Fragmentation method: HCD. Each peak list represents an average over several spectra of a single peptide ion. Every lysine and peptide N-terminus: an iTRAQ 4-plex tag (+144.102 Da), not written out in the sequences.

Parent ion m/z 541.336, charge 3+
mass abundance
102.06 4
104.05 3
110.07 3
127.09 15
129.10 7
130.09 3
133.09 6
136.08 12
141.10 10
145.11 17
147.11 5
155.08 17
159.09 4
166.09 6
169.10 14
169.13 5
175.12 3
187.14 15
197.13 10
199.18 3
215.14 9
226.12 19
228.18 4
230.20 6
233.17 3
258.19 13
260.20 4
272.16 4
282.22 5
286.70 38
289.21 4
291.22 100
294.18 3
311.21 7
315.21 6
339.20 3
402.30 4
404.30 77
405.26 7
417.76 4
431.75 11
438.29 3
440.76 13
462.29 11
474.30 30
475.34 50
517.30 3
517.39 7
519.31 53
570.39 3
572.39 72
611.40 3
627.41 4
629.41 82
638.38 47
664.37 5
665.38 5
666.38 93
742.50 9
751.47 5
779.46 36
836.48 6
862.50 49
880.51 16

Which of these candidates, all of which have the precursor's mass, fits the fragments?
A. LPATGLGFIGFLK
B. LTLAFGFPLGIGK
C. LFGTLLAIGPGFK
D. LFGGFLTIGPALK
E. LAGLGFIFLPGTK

D

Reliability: confident
Peak annotations: 291.22 is y1; 666.38 is b5; 629.41 is y5; 404.30 is y2; 572.39 is y4; 519.31 is b4; 475.34 is y3; 862.50 is b7-H2O; 638.38 is a5; 286.70 is y4(2+); 779.46 is b6; 226.12 is int. GPA; 155.08 is int. GP; 145.11 is cleaved tag; 880.51 is b7; 127.09 is int. GP-CO; 187.14 is int. LT-CO; 169.10 is int. PA; 258.19 is b1; 462.29 is b3; 141.10 is int. PA-CO; 197.13 is int. LT-H2O; 742.50 is y6; 215.14 is int. LT; 405.26 is b2; 315.21 is y5(2+); 230.20 is a1; 751.47 is a6; 272.16 is int. TIG; 339.20 is int. IGPA